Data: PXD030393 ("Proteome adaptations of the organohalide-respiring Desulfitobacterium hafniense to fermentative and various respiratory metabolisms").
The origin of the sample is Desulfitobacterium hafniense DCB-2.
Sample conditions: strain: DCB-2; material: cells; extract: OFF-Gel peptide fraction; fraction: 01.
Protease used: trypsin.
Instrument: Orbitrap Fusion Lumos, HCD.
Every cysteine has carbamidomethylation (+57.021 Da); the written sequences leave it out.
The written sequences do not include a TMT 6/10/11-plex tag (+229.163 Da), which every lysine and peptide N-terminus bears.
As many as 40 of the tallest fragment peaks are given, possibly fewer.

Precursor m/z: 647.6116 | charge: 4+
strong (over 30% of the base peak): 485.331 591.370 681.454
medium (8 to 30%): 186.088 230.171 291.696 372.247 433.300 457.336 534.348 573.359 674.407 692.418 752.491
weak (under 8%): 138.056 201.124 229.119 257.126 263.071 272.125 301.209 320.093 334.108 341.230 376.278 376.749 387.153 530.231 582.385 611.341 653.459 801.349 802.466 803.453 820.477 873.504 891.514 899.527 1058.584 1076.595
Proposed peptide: AAIPVAM(+15.99)DGVDLIGQAQTGTGK
Confidence in the match: firm, 99%
Modifications: oxidation on M7
Chemical formula: C106[13C]8H193N27[15N]2O36S
Theoretical neutral mass: 2586.4093 Da
Error: +3.1 ppm
Explained intensity: 92%
Cleavages seen: 15 of 21
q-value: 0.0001
Order not shown by the fragments: D8-I13, G14-Q15
Fragment annotation: 186.088 GQ internal, 201.124 DL-CO internal, 229.119 DL internal, 230.171 cleaved tag, 257.126 GQA internal, 263.071 M(+15.99)D internal, 272.125 DGV internal, 301.209 b1, 320.093 M(+15.99)DG internal, 334.108 AM(+15.99)D internal, 372.247 b2, 376.278 y1, 387.153 DGVD internal, 433.300 y2, 457.336 a3, 485.331 b3, 530.231 PVAM(+15.99)D internal, 534.348 y3, 573.359 y4-H2O, 582.385 b4, 591.370 y4, 653.459 a5, 674.407 y5-H2O, 681.454 b5, 692.418 y5, 752.491 b6, 802.466 y6-H2O, 803.453 y6-NH3, 820.477 y6, 873.504 y7-H2O, 891.514 y7, 899.527 b7, 1058.584 y9-H2O, 1076.595 y9